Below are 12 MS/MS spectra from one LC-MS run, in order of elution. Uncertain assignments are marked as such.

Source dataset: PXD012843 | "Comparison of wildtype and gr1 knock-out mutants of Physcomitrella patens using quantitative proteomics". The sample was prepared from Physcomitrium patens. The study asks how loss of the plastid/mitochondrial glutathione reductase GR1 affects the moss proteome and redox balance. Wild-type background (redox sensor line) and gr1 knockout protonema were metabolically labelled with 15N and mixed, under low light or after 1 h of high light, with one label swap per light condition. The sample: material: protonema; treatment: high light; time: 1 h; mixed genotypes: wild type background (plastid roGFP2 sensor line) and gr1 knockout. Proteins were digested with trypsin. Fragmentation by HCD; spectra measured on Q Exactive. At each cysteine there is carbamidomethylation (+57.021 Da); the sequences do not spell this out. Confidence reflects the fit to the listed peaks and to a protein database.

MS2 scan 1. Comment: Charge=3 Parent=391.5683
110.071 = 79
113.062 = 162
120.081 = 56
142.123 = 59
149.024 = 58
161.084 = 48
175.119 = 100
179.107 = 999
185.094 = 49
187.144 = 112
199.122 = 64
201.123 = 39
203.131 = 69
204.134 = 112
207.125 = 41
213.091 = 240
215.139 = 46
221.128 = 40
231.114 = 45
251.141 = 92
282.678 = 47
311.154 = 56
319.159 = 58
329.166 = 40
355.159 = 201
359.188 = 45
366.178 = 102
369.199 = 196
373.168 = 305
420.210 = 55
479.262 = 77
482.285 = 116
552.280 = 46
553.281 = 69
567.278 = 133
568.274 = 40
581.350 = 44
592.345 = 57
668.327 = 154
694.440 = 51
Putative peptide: VEHIIVIGHR, 99%
Peak assignments:
  110.07 H immonium
  175.12 y1
  201.12 a2
  366.18 b3
  369.20 y3
  479.26 b4
  482.29 y4
  581.35 y5
  592.35 b5
  694.44 y6

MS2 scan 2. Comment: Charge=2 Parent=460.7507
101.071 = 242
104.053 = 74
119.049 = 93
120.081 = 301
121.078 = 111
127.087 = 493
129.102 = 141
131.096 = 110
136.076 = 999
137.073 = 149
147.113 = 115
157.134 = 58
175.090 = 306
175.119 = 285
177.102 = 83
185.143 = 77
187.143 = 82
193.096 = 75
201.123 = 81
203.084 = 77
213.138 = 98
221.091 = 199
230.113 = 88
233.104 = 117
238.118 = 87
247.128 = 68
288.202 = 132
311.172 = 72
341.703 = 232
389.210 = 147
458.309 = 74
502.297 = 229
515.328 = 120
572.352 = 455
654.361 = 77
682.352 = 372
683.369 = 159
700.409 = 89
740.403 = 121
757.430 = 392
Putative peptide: YGQGGGIIR, 99%
Peak assignments:
  101.07 Q immonium
  136.08 Y immonium
  175.12 y1
  193.10 a2
  203.08 b2-H2O
  221.09 b2
  288.20 y2
  458.31 y4
  515.33 y5
  572.35 y6
  700.41 y7
  740.40 y8-NH3
  757.43 y8

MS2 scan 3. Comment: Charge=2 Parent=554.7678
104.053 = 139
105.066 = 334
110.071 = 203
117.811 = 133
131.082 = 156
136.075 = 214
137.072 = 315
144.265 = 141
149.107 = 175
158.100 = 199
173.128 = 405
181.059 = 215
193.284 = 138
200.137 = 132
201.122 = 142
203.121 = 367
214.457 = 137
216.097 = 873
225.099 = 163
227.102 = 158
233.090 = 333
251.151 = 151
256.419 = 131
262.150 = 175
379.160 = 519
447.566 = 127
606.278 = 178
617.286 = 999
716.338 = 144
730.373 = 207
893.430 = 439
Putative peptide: SQYIPEESR, 99%
Peak assignments:
  136.08 Y immonium
  216.10 b2
  227.10 internal PE
  262.15 y2
  379.16 b3
  617.29 y5
  730.37 y6
  893.43 y7

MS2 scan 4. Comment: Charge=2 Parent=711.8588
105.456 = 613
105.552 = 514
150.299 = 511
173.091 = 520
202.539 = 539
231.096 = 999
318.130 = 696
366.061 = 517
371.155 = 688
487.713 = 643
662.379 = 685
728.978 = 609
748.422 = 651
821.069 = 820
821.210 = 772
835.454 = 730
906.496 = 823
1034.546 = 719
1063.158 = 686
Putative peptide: TESAQASSSGGLLSK, 90%
Peak assignments:
  231.10 b2
  318.13 b3
  371.16 b4-H2O
  748.42 y8
  835.45 y9
  906.50 y10
  1034.55 y11

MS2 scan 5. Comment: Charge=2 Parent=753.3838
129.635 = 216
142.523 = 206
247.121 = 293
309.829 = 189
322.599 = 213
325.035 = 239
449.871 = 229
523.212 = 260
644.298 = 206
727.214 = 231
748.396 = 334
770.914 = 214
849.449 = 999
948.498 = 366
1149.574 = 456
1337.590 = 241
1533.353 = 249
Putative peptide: VGEASNVTSSSGGVVR, 90%
Peak assignments:
  748.40 y8
  849.45 y9
  948.50 y10
  1149.57 y12

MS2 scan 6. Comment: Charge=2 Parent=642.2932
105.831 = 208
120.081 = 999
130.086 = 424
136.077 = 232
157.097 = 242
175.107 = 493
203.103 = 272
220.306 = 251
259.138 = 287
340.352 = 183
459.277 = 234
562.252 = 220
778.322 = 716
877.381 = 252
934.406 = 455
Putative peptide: TTFGVTDDDANK, 90%
Peak assignments:
  120.08 F immonium
  130.09 y1-NH3
  157.10 internal GV
  175.11 a2
  203.10 b2
  562.25 y5
  778.32 y7
  877.38 y8
  934.41 y9

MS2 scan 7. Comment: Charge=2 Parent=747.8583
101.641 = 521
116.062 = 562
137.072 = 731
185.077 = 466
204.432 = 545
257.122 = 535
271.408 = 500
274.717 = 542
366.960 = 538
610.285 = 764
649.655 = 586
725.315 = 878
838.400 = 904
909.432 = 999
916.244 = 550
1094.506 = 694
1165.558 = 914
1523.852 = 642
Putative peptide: LSEAGQAIDGGDFSK, 90%
Peak assignments:
  610.29 y6
  725.32 y7
  838.40 y8
  909.43 y9
  1094.51 y11
  1165.56 y12

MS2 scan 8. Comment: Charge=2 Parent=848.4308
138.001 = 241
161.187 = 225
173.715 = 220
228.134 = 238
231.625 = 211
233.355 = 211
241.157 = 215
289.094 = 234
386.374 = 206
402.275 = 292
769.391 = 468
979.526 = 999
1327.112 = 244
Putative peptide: VQCTEVPIPNTGPQR, 60%
Peak assignments:
  228.13 b2
  769.39 y7
  979.53 y9

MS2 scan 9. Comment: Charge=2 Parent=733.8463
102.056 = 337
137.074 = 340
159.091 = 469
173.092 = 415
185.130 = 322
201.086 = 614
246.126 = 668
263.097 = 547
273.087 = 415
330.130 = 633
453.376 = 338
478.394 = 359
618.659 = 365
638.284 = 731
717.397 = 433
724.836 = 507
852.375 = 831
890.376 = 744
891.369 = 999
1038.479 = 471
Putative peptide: AEEVSVVDAYGDGR, 90%
Peak assignments:
  102.06 E immonium
  173.09 a2
  201.09 b2
  330.13 b3
  638.28 y6
  724.84 parent-H2O 2+
  852.38 y8
  1038.48 y10

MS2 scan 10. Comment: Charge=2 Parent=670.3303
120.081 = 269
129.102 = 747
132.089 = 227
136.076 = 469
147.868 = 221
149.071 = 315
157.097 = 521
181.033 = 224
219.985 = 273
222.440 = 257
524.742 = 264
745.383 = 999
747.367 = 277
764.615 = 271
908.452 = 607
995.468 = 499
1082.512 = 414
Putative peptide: GVTSSYGDDLLGR, 90%
Peak assignments:
  129.10 a2
  136.08 Y immonium
  157.10 b2
  745.38 y7
  908.45 y8
  995.47 y9
  1082.51 y10

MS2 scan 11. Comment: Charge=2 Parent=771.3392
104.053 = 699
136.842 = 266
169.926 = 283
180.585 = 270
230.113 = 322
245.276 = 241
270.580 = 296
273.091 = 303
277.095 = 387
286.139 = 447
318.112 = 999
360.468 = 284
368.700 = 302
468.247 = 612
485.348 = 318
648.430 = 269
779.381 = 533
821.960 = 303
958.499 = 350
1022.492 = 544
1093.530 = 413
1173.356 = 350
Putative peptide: DAMMASGVASEVM[Oxidation]AR, 90%
Peak assignments:
  104.05 M immonium
  318.11 b3
  779.38 y7
  958.50 y10-CH4SO
  1022.49 y10
  1093.53 y11

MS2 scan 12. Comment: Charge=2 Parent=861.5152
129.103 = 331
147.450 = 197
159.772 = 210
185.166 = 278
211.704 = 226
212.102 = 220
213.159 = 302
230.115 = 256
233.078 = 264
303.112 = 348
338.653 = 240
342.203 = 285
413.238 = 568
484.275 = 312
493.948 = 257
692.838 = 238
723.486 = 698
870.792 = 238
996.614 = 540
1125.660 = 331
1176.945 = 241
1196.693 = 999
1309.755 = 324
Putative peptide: VLEAIAETTAPLRPLK, 90%
Peak assignments:
  129.10 y1-H2O
  185.17 a2
  213.16 b2
  342.20 b3
  413.24 b4
  723.49 y6
  996.61 y9
  1125.66 y10
  1196.69 y11